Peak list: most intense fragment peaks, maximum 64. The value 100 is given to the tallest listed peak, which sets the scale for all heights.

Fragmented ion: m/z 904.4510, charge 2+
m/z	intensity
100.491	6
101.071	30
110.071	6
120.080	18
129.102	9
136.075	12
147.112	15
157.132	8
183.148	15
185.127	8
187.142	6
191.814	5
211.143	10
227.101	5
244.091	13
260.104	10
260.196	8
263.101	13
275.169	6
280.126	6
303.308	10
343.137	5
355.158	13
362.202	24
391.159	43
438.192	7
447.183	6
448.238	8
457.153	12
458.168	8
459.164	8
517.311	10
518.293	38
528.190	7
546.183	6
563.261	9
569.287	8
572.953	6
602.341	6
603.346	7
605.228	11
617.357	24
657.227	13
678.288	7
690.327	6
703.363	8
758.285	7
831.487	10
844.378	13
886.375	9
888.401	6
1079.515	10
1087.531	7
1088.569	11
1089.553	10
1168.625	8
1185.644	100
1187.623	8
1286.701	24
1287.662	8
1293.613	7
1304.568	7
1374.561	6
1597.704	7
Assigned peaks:
| m/z | ion |
|---|---|
| 147.112 | y1 +K |
| 275.169 | y2 +Q |
| 362.202 | y3 +S |
| 518.293 | y5 +GV |
| 617.357 | y6 +V |
| 831.487 | y8 +TI |
| 1185.644 | y11 +PEQ |
| 1286.701 | y12 +T |
| 263.101 | b2 +FD |
| 391.159 | b3 +Q |
| 129.102 | y1-H2O |
| 1168.625 | y11-NH3 |
| 605.228 | b5-H2O |
| 227.101 | int(PE) |
| 244.091 | int(DQ) |
| 260.104 | int(QM) |
| 355.158 | int(PEQ) |
| 569.287 | int(PEQTI) |
| 101.071 | Imm-Q |
| 120.080 | Imm-F |
Match: FDQMTPEQTIVGVSQK
Conf.: firm
Also possible: none
Formula: C78H126N20O27S
Error: +2.9 ppm
Cleavages seen: 10 of 15
Observed mass: 1806.887 Da

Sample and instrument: Protease for the digest: trypsin. Fragmentation used: HCD.